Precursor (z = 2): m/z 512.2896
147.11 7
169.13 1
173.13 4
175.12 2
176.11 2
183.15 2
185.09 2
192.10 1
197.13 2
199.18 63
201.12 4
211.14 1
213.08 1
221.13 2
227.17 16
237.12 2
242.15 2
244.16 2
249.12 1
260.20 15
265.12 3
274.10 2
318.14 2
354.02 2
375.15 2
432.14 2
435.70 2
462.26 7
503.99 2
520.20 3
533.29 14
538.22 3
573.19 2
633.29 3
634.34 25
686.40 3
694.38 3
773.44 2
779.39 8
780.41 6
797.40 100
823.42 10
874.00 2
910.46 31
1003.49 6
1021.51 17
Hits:
1) IIYKMMPK | 0.90
Formula: C48H82N10O10S2
Theoretical neutral mass: 1022.5657 Da
Error: -1.0 ppm
Bonds covered: 4 of 7
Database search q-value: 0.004
Organism: Homo sapiens
Specificity: one end was not made by the enzyme
Stretches of unproven order: K4-M6
Peak annotations: 147.11 y1+; 199.18 a2+; 227.17 b2+; 244.16 y2+; 634.34 y5+; 780.41 b6+; 797.40 y6+

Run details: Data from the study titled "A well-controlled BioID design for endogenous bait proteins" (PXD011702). The sample originates from Homo sapiens. Enzyme used for proteolysis: trypsin. Data were collected on Q Exactive. Fragment peaks have been charge-reduced to 1+ wherever their charge could be determined.